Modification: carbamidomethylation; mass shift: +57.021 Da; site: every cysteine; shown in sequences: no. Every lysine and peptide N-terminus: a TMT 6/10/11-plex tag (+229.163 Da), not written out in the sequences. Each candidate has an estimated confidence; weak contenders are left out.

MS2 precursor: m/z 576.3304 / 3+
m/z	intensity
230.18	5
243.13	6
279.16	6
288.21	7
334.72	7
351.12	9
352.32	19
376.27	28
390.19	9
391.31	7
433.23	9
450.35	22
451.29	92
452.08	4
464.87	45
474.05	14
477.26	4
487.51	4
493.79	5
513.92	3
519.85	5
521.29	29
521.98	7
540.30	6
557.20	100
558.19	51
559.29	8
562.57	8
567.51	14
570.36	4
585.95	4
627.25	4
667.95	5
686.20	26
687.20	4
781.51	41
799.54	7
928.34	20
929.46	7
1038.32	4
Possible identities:
1) MLPPLFLEPGDLR 99%
Elemental formula: C78[13C]4H132N17[15N]O20S; Theoretical neutral mass: 1725.9691 Da; Backbone bonds with an ion: 6 of 12; Observed mass: 1725.969 Da; Termini: one end was not made by the enzyme; Order not fixed by the main ion series: M1-L2, P3-L5, P9-D11, L12-R13
Labelled peaks:
- y5(2+), 279.16
- y2, 288.21
- b6(2+), 464.87
- y8(2+) or b2, 474.05
- b7(2+) or y9-H2O(2+), 521.29
- y5, 557.20
- b8(2+), 585.95
- y11(2+), 627.25
- y6, 686.20
- y6 iso1, 687.20
- b5, 781.51
- b6, 928.34
- b6 iso1, 929.46

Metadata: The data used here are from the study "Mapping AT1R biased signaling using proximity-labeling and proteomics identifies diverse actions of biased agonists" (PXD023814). This one is from Homo sapiens. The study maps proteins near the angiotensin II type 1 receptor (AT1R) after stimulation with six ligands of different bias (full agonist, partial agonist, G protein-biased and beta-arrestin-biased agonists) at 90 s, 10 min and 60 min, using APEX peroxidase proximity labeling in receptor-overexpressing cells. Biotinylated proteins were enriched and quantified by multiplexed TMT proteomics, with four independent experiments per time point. The sample: material: cells (streptavidin-enriched proximity-labeled proteins); genotype: doxycycline-inducible AT1R-APEX overexpression; extract: biotin-streptavidin enrichment; method: TMT multiplexed labeling, Orbitrap. Digestion of the proteins employed trypsin. Fragmentation was carried out by CID. Expect fragment mass errors of up to 0.5 m/z.